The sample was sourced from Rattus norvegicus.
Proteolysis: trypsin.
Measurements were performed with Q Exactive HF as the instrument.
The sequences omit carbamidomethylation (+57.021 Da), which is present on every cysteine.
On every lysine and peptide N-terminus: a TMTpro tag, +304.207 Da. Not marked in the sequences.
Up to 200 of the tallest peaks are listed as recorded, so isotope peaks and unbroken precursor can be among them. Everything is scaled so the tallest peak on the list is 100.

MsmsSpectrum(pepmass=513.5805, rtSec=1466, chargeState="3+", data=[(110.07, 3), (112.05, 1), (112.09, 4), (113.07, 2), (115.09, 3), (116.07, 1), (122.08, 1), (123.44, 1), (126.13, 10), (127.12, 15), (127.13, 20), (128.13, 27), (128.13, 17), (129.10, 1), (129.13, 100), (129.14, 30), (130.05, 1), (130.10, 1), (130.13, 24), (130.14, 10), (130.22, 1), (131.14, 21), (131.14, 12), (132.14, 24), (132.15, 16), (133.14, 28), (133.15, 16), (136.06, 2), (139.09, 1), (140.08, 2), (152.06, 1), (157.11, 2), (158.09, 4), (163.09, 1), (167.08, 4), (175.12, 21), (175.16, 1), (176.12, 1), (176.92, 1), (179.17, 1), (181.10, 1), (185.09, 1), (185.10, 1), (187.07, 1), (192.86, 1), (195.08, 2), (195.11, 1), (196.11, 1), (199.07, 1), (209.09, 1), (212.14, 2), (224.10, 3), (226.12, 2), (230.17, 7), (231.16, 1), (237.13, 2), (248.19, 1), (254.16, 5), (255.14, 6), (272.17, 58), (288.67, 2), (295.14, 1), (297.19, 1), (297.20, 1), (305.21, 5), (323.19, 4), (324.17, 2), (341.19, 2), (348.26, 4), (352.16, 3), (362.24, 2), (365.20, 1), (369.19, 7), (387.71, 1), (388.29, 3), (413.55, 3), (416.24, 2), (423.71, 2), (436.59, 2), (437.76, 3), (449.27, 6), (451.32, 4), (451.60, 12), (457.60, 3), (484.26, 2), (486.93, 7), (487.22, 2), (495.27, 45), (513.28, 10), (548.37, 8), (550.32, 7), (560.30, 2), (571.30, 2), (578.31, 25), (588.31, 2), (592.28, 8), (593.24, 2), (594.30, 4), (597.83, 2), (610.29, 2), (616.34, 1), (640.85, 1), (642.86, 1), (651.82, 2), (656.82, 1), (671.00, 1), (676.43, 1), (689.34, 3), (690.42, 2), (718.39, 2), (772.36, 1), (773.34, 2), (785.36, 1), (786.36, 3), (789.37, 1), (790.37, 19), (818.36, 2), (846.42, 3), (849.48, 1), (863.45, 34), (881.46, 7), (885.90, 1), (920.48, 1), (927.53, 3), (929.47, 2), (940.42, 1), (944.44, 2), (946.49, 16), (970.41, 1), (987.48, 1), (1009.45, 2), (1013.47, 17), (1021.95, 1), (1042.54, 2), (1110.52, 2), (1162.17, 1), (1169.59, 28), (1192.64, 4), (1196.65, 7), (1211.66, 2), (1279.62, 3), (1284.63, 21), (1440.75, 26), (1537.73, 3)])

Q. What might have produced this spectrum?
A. GSEPRDPGS(ph)PR 99%

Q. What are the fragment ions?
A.
reporter ion 129.13
y2 272.17
y5-H3PO4 495.27
y8-H3PO4 863.45
reporter ion 129.14
reporter ion 133.14
b9-H3PO4 1169.59
reporter ion 128.13
b3 578.31
reporter ion 130.13
reporter ion 132.14
y1 175.12
reporter ion 131.14
reporter ion 127.13
reporter ion 128.13
reporter ion 133.15
reporter ion 132.15
b6 946.49
reporter ion 127.12
reporter ion 131.14
reporter ion 126.13
reporter ion 130.14
int(PRD) 369.19
a3 550.32
y2-NH3 255.14
b2 449.27
y2-H2O 254.16
intact tag 305.21
imm R-NH3 112.09
y1-NH3 158.09
y6-H3PO4 610.29
b5++ 416.24
y3-H3PO4 341.19
b6-NH3 929.47
y1-H2O 157.11
y5 593.24
b3-H2O 560.30
b1 362.24
y1 isotope 176.12

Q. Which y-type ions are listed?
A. y1, y2 and y5.